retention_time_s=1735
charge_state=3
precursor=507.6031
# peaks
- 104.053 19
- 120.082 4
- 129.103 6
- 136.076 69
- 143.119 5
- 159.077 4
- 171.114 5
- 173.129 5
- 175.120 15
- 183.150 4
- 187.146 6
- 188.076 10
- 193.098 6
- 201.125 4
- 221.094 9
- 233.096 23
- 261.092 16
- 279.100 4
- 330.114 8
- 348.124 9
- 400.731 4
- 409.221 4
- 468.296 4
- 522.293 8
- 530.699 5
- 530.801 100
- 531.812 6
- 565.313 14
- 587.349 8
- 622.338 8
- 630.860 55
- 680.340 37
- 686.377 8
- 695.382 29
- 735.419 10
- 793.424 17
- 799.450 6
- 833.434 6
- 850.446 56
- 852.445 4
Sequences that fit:
  MESIPISVEGFRR (99%)
Calculated mass: 1519.7817 Da
Mass error: +3.8 ppm
Measured neutral mass: 1519.787 Da
Order not shown by the fragments: P5-R12
Marked peaks:
- 175.120: y1
- 530.801: y9 2+
- 587.349: y10 2+
- 630.860: y11 2+
- 695.382: y12 2+
- 261.092: b2
- 348.124: b3
- 833.434: y7-NH3
- 522.293: y9-NH3 2+
- 686.377: y12-H2O 2+
- 330.114: b3-H2O
- 233.096: a2
- 173.129: int(SI-CO)
- 201.125: int(SI)
- 104.053: Imm-M
- 120.082: Imm-F
Further peaks fit a co-eluting peptide: YDLNVSFR, 2+, precursor 507.26. Ions: b2 279.100, y3 409.221, y5 622.338, y6 735.419, y7 850.446

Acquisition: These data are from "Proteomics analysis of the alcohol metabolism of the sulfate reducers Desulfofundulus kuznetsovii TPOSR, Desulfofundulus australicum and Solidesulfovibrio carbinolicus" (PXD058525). Recorded for this sample: material: cells; genotype: wild type; treatment: electron donor: methanol; dose: 20 mM; medium: sulfate basal medium with cobalt and vitamin B12; time: mid-exponential phase. The protease used was trypsin. Fragment spectra were generated by HCD and measured on Orbitrap Exploris 480.